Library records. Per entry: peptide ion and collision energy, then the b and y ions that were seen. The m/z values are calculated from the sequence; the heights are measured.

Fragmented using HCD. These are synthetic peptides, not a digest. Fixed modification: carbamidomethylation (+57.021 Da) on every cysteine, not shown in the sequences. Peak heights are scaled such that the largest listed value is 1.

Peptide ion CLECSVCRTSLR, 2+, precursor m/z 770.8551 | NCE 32
175.119 (Intensität 1.00) = y1
274.122 (Intensität 0.54) = b2
288.203 (Intensität 0.08) = y2
375.235 (Intensität 0.11) = y3
403.165 (Intensität 0.42) = b3
476.283 (Intensität 0.15) = y4
489.761 (Intensität 0.08) = y8(2+)
569.776 (Intensität 0.83) = y9(2+)
1065.427 (Intensität 0.10) = b8
1253.507 (Intensität 0.12) = b10
1366.591 (Intensität 0.29) = b11

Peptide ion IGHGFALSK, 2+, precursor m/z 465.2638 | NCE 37
147.113 (Intensität 0.83) = y1
171.113 (Intensität 0.09) = b2
234.145 (Intensität 1.00) = y2
308.172 (Intensität 0.25) = b3
347.229 (Intensität 0.23) = y3
365.193 (Intensität 0.12) = b4
380.211 (Intensität 0.54) = y7(2+)
408.722 (Intensität 0.29) = y8(2+)
418.266 (Intensität 0.19) = y4
512.262 (Intensität 0.13) = b5
583.299 (Intensität 0.58) = b6
622.356 (Intensität 0.71) = y6
696.383 (Intensität 0.07) = b7
759.415 (Intensität 0.09) = y7
816.436 (Intensität 0.13) = y8

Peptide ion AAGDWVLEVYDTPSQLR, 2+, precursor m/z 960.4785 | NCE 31
143.081 (Intensität 0.06) = b2
175.119 (Intensität 0.10) = y1
200.103 (Intensität 0.02) = b3
288.203 (Intensität 0.05) = y2
315.130 (Intensität 0.15) = b4
416.262 (Intensität 0.03) = y3
501.209 (Intensität 0.19) = b5
503.294 (Intensität 0.01) = y4
701.394 (Intensität 0.71) = y6
713.362 (Intensität 0.05) = b7
816.421 (Intensität 0.22) = y7
842.404 (Intensität 0.06) = b8
941.473 (Intensität 0.04) = b9
979.484 (Intensität 0.61) = y8
1078.553 (Intensität 0.49) = y9
1207.595 (Intensität 0.61) = y10
1320.679 (Intensität 1.00) = y11
1419.748 (Intensität 0.30) = y12
1605.827 (Intensität 0.04) = y13

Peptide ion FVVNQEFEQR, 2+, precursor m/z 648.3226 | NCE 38
175.119 (Intensität 1.00) = y1
247.144 (Intensität 0.40) = b2
303.178 (Intensität 0.18) = y2
579.289 (Intensität 0.20) = y4
708.331 (Intensität 0.23) = y5
717.357 (Intensität 0.16) = b6
836.390 (Intensität 0.19) = y6
950.433 (Intensität 0.35) = y7
1049.501 (Intensität 0.43) = y8

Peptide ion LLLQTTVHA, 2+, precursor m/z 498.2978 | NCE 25
227.114 (Intensität 0.12) = y2
227.175 (Intensität 0.67) = b2
326.182 (Intensität 0.03) = y3
328.672 (Intensität 0.02) = y6(2+)
340.259 (Intensität 0.10) = b3
385.214 (Intensität 0.25) = y7(2+)
427.230 (Intensität 0.07) = y4
441.756 (Intensität 0.04) = y8(2+)
468.318 (Intensität 0.04) = b4
528.278 (Intensität 0.32) = y5
569.366 (Intensität 0.02) = b5
656.336 (Intensität 0.37) = y6
769.420 (Intensität 1.00) = y7
882.504 (Intensität 0.12) = y8

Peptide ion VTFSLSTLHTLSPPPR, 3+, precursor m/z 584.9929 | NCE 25
201.123 (Intensität 0.24) = b2
277.158 (Intensität 0.01) = y5(2+)
348.192 (Intensität 0.01) = b3
369.224 (Intensität 0.01) = y3
435.224 (Intensität 0.02) = b4
452.754 (Intensität 0.05) = y8(2+)
466.277 (Intensität 0.14) = y4
493.769 (Intensität 0.01) = b9(2+)
544.293 (Intensität 0.02) = b10(2+)
553.309 (Intensität 0.12) = y5
559.819 (Intensität 0.04) = y10(2+)
603.336 (Intensität 0.23) = y11(2+)
635.340 (Intensität 0.02) = b6
644.351 (Intensität 0.01) = b12(2+)
659.878 (Intensität 0.16) = y12(2+)
666.393 (Intensität 0.04) = y6
703.394 (Intensität 0.39) = y13(2+)
741.404 (Intensität 0.02) = b14(2+)
767.441 (Intensität 0.06) = y7
776.928 (Intensität 1.00) = y14(2+)
827.452 (Intensität 0.29) = y15(2+)
904.500 (Intensität 0.03) = y8
1087.578 (Intensität 0.03) = b10
1205.664 (Intensität 0.01) = y11

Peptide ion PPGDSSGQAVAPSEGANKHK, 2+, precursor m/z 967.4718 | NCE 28
284.172 (Intensität 0.82) = y2
367.161 (Intensität 0.61) = b4
412.267 (Intensität 0.13) = y3
454.193 (Intensität 0.11) = b5
654.368 (Intensität 0.52) = y6
726.305 (Intensität 0.35) = b8
797.342 (Intensität 0.20) = b9
870.419 (Intensität 0.56) = y18(2+)
894.419 (Intensität 0.19) = b19(2+)
896.411 (Intensität 1.00) = b10
918.945 (Intensität 1.00) = y19(2+)
1038.533 (Intensität 0.59) = y10
1280.575 (Intensität 0.16) = b14
1567.782 (Intensität 0.15) = y16
1650.772 (Intensität 0.18) = b18

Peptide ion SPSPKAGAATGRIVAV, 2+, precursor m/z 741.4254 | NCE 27
118.086 (Intensität 0.01) = y1
185.092 (Intensität 0.14) = b2
189.123 (Intensität 0.02) = y2
272.124 (Intensität 0.07) = b3
288.192 (Intensität 0.01) = y3
369.177 (Intensität 0.02) = b4
497.272 (Intensität 0.08) = b5
541.291 (Intensität 0.06) = b12(2+)
557.341 (Intensität 0.10) = y12(2+)
568.309 (Intensität 0.17) = b6
597.833 (Intensität 0.08) = b13(2+)
605.867 (Intensität 1.00) = y13(2+)
614.398 (Intensität 0.05) = y6
625.330 (Intensität 0.03) = b7
647.367 (Intensität 0.36) = b14(2+)
649.383 (Intensität 0.64) = y14(2+)
682.886 (Intensität 0.27) = b15(2+)
696.367 (Intensität 0.05) = b8
697.909 (Intensität 0.11) = y15(2+)
715.446 (Intensität 0.08) = y7
767.405 (Intensität 0.03) = b9
786.483 (Intensität 0.12) = y8
857.520 (Intensität 0.06) = y9
868.452 (Intensität 0.02) = b10
914.542 (Intensität 0.31) = y10
985.579 (Intensität 0.26) = y11
1113.674 (Intensität 0.05) = y12
1210.727 (Intensität 0.11) = y13
1297.759 (Intensität 0.07) = y14

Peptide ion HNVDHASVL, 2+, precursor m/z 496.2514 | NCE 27
132.102 (Intensität 0.03) = y1
231.170 (Intensität 0.08) = y2
252.109 (Intensität 0.06) = b2
302.135 (Intensität 0.21) = b5(2+)
318.202 (Intensität 0.02) = y3
337.654 (Intensität 0.30) = b6(2+)
351.178 (Intensität 0.01) = b3
381.170 (Intensität 1.00) = b7(2+)
389.239 (Intensität 0.01) = y4
430.704 (Intensität 0.28) = b8(2+)
466.204 (Intensität 0.06) = b4
526.298 (Intensität 0.01) = y5
603.263 (Intensität 0.09) = b5
641.325 (Intensität 0.01) = y6
674.300 (Intensität 0.11) = b6
740.394 (Intensität 0.04) = y7
761.333 (Intensität 0.10) = b7
854.437 (Intensität 0.08) = y8
860.401 (Intensität 0.03) = b8

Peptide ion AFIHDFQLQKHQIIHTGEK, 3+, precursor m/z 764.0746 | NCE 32
147.113 (Intensität 0.81) = y1
219.113 (Intensität 0.68) = b2
333.177 (Intensität 0.33) = y3
434.225 (Intensität 0.79) = y4
469.256 (Intensität 0.38) = b4
531.788 (Intensität 0.33) = y9(2+)
571.283 (Intensität 0.76) = y5
584.283 (Intensität 0.35) = b5
797.452 (Intensität 0.36) = y7
911.484 (Intensität 1.00) = y15(2+)
925.510 (Intensität 0.73) = y8
972.494 (Intensität 0.34) = b8
980.013 (Intensität 0.83) = y16(2+)
1036.555 (Intensität 0.49) = y17(2+)
1062.569 (Intensität 0.64) = y9
1100.552 (Intensität 0.47) = b9
1110.090 (Intensität 0.31) = y18(2+)
1228.647 (Intensität 0.38) = b10

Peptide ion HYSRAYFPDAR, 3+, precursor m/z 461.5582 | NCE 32
175.119 (Intensität 0.09) = y1
229.622 (Intensität 0.04) = y4(2+)
246.156 (Intensität 1.00) = y2
272.635 (Intensität 0.03) = b4(2+)
301.130 (Intensität 0.09) = b2
303.156 (Intensität 0.01) = y5(2+)
308.154 (Intensität 0.01) = b5(2+)
361.183 (Intensität 0.03) = y3
388.162 (Intensität 0.01) = b3
389.685 (Intensität 0.09) = b6(2+)
458.236 (Intensität 0.12) = y4
463.219 (Intensität 0.10) = b7(2+)
498.257 (Intensität 0.01) = y8(2+)
511.746 (Intensität 0.01) = b8(2+)
541.773 (Intensität 0.12) = y9(2+)
544.263 (Intensität 0.01) = b4
569.259 (Intensität 0.14) = b9(2+)
604.778 (Intensität 0.01) = b10(2+)
605.304 (Intensität 0.04) = y5
615.300 (Intensität 0.01) = b5
623.304 (Intensität 0.35) = y10(2+)
768.367 (Intensität 0.02) = y6
778.363 (Intensität 0.05) = b6
839.405 (Intensität 0.04) = y7
925.432 (Intensität 0.04) = b7
1137.511 (Intensität 0.01) = b9

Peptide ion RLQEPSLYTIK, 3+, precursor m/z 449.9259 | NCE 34
147.113 (Intensität 0.69) = y1
199.629 (Intensität 0.07) = b3(2+)
260.197 (Intensität 0.34) = y2
270.192 (Intensität 0.52) = b2
361.245 (Intensität 0.31) = y3
398.251 (Intensität 0.87) = b3
411.242 (Intensität 0.12) = y7(2+)
524.308 (Intensität 0.45) = y4
527.294 (Intensität 1.00) = b4
637.392 (Intensität 0.26) = y5
711.378 (Intensität 0.16) = b6
724.424 (Intensität 0.32) = y6
821.477 (Intensität 0.23) = y7
824.462 (Intensität 0.06) = b7

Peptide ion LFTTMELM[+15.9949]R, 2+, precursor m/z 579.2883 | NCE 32
175.119 (Intensität 0.12) = y1
261.160 (Intensität 0.56) = b2
322.154 (Intensität 0.07) = y2
348.164 (Intensität 0.05) = y5(2+)
362.207 (Intensität 0.10) = b3
398.688 (Intensität 0.03) = y6(2+)
435.238 (Intensität 0.16) = y3
449.212 (Intensität 0.03) = y7(2+)
522.746 (Intensität 0.01) = y8(2+)
564.281 (Intensität 0.34) = y4
695.321 (Intensität 0.46) = y5
796.369 (Intensität 0.47) = y6
897.417 (Intensität 1.00) = y7
1044.485 (Intensität 0.13) = y8